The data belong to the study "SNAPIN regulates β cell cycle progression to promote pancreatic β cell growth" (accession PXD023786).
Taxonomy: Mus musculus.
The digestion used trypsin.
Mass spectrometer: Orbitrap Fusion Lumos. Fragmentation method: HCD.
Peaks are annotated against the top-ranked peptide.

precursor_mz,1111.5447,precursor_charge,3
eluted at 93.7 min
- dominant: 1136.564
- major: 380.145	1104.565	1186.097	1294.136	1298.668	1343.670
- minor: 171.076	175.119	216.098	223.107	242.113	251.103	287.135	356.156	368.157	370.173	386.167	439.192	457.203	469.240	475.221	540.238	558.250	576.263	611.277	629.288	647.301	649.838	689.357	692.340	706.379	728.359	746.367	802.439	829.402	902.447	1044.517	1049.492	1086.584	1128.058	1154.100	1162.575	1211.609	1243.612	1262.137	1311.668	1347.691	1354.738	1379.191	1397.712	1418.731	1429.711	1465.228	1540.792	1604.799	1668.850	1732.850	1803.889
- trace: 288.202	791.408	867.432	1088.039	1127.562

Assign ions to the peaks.
m/z 175.12: y1
m/z 288.20: y2
m/z 692.34: y5
m/z 791.41: y6
m/z 1049.49: y8
m/z 1162.58: y9
m/z 1347.69: y11
m/z 1418.73: y12
m/z 1604.80: y14
m/z 1732.85: y16
m/z 1803.89: y17
m/z 902.45: y17^2
m/z 1044.52: y20^2
m/z 1088.04: y21^2
m/z 1136.56: y22^2
m/z 1186.10: y23^2
m/z 1243.61: y24^2
m/z 1294.14: y25^2
m/z 1343.67: y26^2
m/z 1379.19: y27^2
m/z 1429.71: y28^2
m/z 1465.23: y29^2
m/z 216.10: b3
m/z 576.26: b7
m/z 647.30: b8
m/z 746.37: b9
m/z 1354.74: y12-CH4SO
m/z 1540.79: y14-CH4SO
m/z 1668.85: y16-CH4SO
m/z 1104.57: y22-CH4SO^2
m/z 1127.56: y22-H2O^2
m/z 1128.06: y22-NH3^2
m/z 1154.10: y23-CH4SO^2
m/z 1211.61: y24-CH4SO^2
m/z 1262.14: y25-CH4SO^2
m/z 1311.67: y26-CH4SO^2
m/z 1397.71: y28-CH4SO^2
m/z 386.17: b5-H2O
m/z 457.20: b6-H2O
m/z 558.25: b7-H2O
m/z 629.29: b8-H2O
m/z 728.36: b9-H2O
m/z 829.40: b10-H2O
m/z 242.11: internal-PSG
m/z 356.16: internal-PSGN
m/z 469.24: internal-PSGNL

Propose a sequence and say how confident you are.
SGASTATAVTDVPSGNLAGAGEAGKLEEVM(+15.99)QELR (99%)

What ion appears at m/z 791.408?
At m/z 791.408: y6, corresponding to the last 6 residues (VMQELR), charge 1+.

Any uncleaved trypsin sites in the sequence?
Uncut after K25; total 1.